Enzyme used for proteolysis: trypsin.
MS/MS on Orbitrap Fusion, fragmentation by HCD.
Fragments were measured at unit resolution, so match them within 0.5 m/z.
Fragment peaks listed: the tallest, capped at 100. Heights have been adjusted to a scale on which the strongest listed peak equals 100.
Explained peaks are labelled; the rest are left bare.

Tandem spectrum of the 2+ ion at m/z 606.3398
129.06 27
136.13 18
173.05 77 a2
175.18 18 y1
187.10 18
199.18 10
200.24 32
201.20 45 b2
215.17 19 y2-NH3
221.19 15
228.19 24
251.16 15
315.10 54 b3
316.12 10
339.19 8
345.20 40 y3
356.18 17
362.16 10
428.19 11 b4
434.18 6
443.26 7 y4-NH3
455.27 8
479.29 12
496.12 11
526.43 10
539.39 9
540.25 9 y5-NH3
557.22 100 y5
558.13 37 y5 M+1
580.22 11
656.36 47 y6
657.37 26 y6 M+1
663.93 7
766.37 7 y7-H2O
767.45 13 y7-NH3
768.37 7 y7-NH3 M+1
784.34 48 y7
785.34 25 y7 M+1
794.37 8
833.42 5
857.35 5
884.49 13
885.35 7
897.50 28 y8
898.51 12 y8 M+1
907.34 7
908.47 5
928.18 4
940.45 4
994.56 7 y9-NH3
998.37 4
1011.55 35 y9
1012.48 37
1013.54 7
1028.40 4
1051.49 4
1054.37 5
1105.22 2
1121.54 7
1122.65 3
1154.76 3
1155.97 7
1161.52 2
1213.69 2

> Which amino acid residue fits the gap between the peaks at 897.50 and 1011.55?
The spacing of 114.05 matches asparagine (N), whose residue mass is 114.04.

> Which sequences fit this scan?
1. TVNLQVPDLGR: confident

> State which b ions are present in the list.
b2, b3 and b4.